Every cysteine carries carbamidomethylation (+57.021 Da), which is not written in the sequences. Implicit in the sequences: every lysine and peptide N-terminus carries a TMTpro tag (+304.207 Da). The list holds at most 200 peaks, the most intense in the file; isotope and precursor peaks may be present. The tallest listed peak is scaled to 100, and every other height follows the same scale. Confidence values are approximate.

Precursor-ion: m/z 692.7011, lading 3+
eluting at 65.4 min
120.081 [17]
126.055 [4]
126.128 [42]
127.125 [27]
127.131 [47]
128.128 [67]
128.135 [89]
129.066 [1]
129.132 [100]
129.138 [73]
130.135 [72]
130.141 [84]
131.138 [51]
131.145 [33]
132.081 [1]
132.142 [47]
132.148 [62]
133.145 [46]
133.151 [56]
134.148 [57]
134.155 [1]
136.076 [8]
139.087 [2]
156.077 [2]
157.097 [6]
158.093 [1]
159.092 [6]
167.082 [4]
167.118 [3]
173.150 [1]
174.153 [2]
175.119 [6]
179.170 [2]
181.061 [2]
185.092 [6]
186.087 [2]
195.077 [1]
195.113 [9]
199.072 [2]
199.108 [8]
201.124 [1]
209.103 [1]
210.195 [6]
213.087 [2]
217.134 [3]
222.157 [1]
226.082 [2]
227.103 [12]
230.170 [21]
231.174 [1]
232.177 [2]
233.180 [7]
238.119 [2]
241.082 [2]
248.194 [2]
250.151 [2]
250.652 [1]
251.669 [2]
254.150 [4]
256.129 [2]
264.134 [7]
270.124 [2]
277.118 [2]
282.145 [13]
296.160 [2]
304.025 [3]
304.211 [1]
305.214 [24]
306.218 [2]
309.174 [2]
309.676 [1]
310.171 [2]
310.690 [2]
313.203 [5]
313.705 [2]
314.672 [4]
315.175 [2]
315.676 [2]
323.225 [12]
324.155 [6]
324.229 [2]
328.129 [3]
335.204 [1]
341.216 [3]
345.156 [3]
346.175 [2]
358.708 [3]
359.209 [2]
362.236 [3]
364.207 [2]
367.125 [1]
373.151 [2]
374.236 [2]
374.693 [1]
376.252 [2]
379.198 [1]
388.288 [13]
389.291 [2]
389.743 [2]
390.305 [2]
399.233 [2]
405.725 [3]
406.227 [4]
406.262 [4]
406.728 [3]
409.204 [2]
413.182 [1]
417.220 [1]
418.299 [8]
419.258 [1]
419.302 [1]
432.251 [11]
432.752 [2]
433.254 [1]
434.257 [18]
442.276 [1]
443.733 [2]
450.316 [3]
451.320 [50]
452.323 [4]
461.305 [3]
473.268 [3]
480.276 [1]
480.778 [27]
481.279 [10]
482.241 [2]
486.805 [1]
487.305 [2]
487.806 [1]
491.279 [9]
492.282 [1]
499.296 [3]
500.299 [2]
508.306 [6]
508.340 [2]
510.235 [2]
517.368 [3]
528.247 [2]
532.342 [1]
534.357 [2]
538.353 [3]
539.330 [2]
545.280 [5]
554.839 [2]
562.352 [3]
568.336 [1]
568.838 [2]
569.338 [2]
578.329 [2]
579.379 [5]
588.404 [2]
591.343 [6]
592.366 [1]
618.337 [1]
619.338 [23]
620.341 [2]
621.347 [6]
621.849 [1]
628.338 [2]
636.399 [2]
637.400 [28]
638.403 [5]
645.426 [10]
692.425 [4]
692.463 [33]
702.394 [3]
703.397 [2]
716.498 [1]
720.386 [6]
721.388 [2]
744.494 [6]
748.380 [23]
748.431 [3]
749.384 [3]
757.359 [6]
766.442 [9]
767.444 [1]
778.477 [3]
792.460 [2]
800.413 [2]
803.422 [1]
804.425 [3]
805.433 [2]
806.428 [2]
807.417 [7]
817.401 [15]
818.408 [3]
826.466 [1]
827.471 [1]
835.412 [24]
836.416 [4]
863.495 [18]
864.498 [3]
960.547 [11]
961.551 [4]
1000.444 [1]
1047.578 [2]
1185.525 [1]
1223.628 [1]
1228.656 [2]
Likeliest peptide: EGQESPPSPPEWK
Reliability: very strong
Mods: only the fixed ones
Calculated mass: 2075.0821 Da
Error: -0.3 ppm
Bonds covered: 11 of 12
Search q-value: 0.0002
Taxon: Rattus norvegicus
Precursor neutral mass: 2075.081 Da
Order taken from the database: none
Ions assigned: 126.128 (reporter ion), 127.125 (reporter ion), 127.131 (reporter ion), 128.128 (reporter ion), 128.135 (reporter ion), 129.132 (reporter ion), 129.138 (reporter ion), 130.135 (reporter ion), 130.141 (reporter ion), 131.138 (reporter ion), 131.145 (reporter ion), 132.142 (reporter ion), 132.148 (reporter ion), 133.145 (reporter ion), 133.151 (reporter ion), 134.148 (reporter ion), 134.155 (reporter ion), 157.097 (internal SP-28), 158.093 (internal GQ-28), 159.092 (Imm-W), 167.082 (internal SP-18), 167.118 (internal PP-28), 185.092 (internal SP), 186.087 (internal GQ), 195.113 (internal PP), 199.108 (internal PE-28), 227.103 (internal PE), 264.134 (internal SPP-18), 282.145 (internal SPP), 305.214 (tag ion), 306.218 (tag ion isotope), 310.690 (y2-17^2), 324.155 (internal PPE), 379.198 (internal PPSP), 406.262 (a1), 413.182 (internal PEW), 432.251 (y4^2), 432.752 (y4^2 isotope), 433.254 (y4^2 2nd isotope), 434.257 (b1), 451.320 (y1), 452.323 (y1 isotope), 473.268 (b2-18), 480.778 (y5^2), 481.279 (y5^2 isotope), 491.279 (b2), 492.282 (b2 isotope), 510.235 (internal PPEW), 591.343 (a3), 619.338 (b3), 620.341 (b3 isotope), 621.347 (y8^2), 621.849 (y8^2 isotope), 637.400 (y2), 638.403 (y2 isotope), 720.386 (y10-18^2), 748.380 (b4), 748.431 (y3-18), 749.384 (b4 isotope), 766.442 (y3), 767.444 (y3 isotope), 807.417 (a5), 817.401 (b5-18), 818.408 (b5-18 isotope), 835.412 (b5), 836.416 (b5 isotope), 863.495 (y4), 864.498 (y4 isotope), 960.547 (y5), 961.551 (y5 isotope), 1047.578 (y6)

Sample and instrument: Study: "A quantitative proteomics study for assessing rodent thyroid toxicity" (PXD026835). The sample was prepared from Rattus norvegicus. Experimental condition: strain: Wistar (RjHan:WI), male; material: liver; fraction: 1. Proteins were cut into peptides with trypsin. For these measurements the instrument was Q Exactive HF and fragmentation was done by HCD.